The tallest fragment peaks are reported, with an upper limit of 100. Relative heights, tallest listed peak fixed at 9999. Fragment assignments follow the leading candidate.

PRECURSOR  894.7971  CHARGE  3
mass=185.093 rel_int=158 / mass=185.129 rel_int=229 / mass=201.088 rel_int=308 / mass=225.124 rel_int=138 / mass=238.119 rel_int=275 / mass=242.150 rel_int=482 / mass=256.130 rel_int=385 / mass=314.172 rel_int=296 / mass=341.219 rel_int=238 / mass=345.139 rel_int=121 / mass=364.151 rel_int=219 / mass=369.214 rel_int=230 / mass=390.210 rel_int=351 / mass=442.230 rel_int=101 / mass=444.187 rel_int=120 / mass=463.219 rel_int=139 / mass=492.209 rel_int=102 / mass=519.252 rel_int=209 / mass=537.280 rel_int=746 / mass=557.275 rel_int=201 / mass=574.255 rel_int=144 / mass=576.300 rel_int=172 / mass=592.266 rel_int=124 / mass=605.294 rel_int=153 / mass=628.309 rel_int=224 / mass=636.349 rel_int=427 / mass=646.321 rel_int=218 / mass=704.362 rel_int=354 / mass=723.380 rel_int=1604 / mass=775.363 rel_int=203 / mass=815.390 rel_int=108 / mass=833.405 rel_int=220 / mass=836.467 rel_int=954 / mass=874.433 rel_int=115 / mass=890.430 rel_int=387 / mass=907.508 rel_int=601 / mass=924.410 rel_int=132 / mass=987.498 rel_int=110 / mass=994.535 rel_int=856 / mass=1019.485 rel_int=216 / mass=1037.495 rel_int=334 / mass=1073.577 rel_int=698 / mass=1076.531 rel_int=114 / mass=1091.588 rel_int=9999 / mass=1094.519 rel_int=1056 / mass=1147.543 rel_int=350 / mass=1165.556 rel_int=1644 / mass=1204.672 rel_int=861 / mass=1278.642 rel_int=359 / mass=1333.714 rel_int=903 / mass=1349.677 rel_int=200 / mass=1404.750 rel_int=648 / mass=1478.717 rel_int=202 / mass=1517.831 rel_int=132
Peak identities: y4 = 390.21, y5 = 537.28, y6 = 636.35, y7 = 723.38, y8 = 836.47, y9 = 907.51, y10 = 994.54, y11 = 1091.59, y12 = 1204.67, y13 = 1333.71, y14 = 1404.75, y15 = 1517.83, b2 = 242.15, b5 = 605.29, b6 = 704.36, b7 = 833.41, b8 = 890.43, b9 = 1037.50, b10 = 1094.52, b11 = 1165.56, b12 = 1278.64, b13 = 1349.68, b14 = 1478.72, y11-H2O = 1073.58, b2-NH3 = 225.12, b7-H2O = 815.39, b9-H2O = 1019.49, b11-H2O = 1147.54, internal PS = 185.09, internal AL = 185.13, internal AE = 201.09, internal PSA-H2O = 238.12, internal PSA = 256.13, internal LAE = 314.17, internal QSE = 345.14, internal SEF = 364.15, internal LPSA = 369.21, internal SEFV = 463.22, internal QSEF = 492.21
Leading candidate: IQSEFVEGFGALAELPSAISVFGSAR - secure
Molecular formula: C122H188N30O38
Monoisotopic mass: 2681.3701 Da
Share of listed intensity explained: 92%
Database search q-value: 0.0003
Organism: Streptomyces rimosus
Measured neutral mass: 2681.369 Da

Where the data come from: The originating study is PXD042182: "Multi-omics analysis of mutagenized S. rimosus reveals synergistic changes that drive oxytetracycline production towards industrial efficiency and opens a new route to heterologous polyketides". The sample was sourced from Streptomyces rimosus subsp. rimosus. The proteins had been digested by trypsin. Recorded on Q Exactive HF. Fragment m/z values are singly charged equivalents where a charge could be assigned, and as recorded otherwise.